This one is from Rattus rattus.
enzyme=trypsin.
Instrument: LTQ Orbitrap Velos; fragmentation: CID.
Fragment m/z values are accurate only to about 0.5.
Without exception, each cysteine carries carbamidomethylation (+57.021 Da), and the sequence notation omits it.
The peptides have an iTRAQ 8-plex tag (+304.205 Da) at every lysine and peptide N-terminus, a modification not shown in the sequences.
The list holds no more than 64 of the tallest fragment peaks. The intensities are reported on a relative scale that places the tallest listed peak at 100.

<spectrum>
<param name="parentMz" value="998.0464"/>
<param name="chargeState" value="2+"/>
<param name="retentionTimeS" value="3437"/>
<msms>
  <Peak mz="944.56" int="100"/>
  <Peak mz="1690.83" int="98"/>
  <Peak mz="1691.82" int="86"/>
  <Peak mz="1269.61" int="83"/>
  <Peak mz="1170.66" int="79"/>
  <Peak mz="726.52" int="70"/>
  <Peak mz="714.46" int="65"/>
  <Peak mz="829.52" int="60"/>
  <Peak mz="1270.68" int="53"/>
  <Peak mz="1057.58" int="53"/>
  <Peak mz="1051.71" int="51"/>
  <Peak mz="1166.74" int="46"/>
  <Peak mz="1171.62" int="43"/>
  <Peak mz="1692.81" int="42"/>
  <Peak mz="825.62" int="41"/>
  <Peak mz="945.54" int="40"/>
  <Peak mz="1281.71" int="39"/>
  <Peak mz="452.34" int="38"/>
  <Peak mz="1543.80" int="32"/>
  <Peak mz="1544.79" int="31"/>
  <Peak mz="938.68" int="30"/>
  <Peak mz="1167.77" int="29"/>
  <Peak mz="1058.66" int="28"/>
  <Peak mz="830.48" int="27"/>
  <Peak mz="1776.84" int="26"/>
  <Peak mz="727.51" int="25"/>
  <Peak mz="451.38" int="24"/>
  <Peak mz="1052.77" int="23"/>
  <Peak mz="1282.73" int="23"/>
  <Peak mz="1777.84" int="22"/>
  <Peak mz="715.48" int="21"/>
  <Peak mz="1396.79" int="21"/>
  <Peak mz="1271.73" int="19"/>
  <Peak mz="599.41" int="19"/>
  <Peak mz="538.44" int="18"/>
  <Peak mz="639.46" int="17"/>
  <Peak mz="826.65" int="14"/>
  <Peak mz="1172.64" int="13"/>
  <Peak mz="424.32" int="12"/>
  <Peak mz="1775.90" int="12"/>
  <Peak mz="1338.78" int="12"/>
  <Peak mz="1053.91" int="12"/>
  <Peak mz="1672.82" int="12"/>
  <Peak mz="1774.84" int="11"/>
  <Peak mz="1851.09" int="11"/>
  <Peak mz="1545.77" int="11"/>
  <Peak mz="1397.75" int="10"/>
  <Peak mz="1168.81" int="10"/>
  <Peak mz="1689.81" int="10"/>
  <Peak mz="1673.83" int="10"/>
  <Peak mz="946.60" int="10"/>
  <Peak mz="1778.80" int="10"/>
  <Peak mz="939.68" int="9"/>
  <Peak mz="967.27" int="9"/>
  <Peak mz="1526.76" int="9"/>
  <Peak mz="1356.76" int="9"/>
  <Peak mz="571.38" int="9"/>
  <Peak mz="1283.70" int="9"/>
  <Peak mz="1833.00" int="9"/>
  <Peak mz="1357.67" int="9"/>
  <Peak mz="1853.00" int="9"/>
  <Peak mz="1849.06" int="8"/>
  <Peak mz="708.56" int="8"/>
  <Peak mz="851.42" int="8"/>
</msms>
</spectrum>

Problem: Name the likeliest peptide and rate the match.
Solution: FFDDDLLVSTSK
Estimated probability: 0.99

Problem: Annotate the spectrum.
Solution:
* 944.56 = b5
* 1269.61 = b8
* 1170.66 = b7
* 726.52 = y4
* 714.46 = b3
* 829.52 = b4
* 1270.68 = b8 13C
* 1057.58 = b6
* 1051.71 = y7
* 1166.74 = y8
* 1171.62 = b7 13C
* 825.62 = y5
* 945.54 = b5 13C
* 1281.71 = y9
* 452.34 = b1
* 1543.80 = y11
* 938.68 = y6
* 1167.77 = y8 13C
* 1058.66 = b6 13C
* 830.48 = b4 13C
* 727.51 = y4 13C
* 451.38 = y1
* 1052.77 = y7 13C
* 1282.73 = y9 13C
* 715.48 = b3 13C
* 1396.79 = y10
* 599.41 = b2
* 538.44 = y2
* 639.46 = y3
* 826.65 = y5 13C
* 424.32 = a1
* 1338.78 = b9-H2O
* 1397.75 = y10 13C
* 939.68 = y6 13C
* 1526.76 = b11-H2O or y11-NH3
* 1356.76 = b9
* 571.38 = a2
* 1357.67 = b9 13C
* 708.56 = y4-H2O

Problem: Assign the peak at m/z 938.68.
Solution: For m/z 938.68, the assignment is y6: the last 6 residues (LVSTSK), charge 1+.

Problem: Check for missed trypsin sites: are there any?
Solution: Count: 0.